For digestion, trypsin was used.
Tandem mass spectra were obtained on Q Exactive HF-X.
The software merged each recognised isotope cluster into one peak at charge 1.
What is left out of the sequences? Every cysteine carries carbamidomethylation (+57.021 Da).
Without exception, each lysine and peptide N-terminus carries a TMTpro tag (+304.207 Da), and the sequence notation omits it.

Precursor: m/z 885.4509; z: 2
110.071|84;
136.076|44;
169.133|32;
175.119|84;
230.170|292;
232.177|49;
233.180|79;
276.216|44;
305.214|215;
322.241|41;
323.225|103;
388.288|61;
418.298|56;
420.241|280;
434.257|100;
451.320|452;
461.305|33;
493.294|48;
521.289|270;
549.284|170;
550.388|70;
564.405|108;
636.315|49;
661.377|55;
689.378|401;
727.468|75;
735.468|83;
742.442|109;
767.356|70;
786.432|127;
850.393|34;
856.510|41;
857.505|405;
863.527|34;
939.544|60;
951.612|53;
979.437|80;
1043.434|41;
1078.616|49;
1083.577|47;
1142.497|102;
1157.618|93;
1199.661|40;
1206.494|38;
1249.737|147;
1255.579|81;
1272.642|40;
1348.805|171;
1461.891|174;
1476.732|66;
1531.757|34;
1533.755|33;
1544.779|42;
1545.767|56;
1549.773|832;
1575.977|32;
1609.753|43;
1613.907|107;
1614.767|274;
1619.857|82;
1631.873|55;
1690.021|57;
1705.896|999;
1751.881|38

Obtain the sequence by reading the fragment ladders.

Taking the precursor at m/z 885.4509 with its charge of 2+, we get a neutral mass of 1768.887 Da.

y ladder, read from the C-terminal end, beginning with water plus a proton (19.018):
y1 451.320: +432.302 = K(+304.21)
y2 564.405: +113.085 = L/I
y3 727.468: +163.063 = Y
y4 856.510: +129.042 = E
Gap from the last y ion to MH+: 913.38 = a stretch that the mass alone does not identify

b ladder from the N-terminus, baseline proton = 1.007:
b1 434.257: +433.250 = E with the terminal +304.21
b2 549.284: +115.027 = D
b3 636.315: +87.031 = S
b4 767.356: +131.041 = M
b6 1043.434: +276.078 = maybe E + M(+15.99); order not shown
b7 1206.494: +163.060 = Y
Delta mass, final b ion to full peptide (MH+ minus water): 545.39 = maybe K(+304.21) + L/I; order not shown

Joining the ladders at b 767.356 and y 856.510: 147.04 = M(+15.99)

The sequence assigned to this spectrum is EDSMM(ox)EYLK, and its computed mass is 1768.887 Da. Telling L from I takes more than these masses.

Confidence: very likely, 95%
Annotated peaks: {"y1": 451.320, "y4-NH3++": 420.241, "a2": 521.289, "intact tag": 305.214, "b2": 549.284, "y2": 564.405, "b7-CH4SO": 1142.497, "b1": 434.257, "y7-CH4SO": 1157.618, "b8-CH4SO": 1255.579, "b6-CH4SO": 979.437, "y3": 727.468, "b4": 767.356, "y5-CH4SO": 939.544, "b3": 636.315, "imm(Y)": 136.076, "b6": 1043.434, "y4": 856.510, "y8-CH4SO": 1272.642, "b7": 1206.494, "b5-CH4SO": 850.393}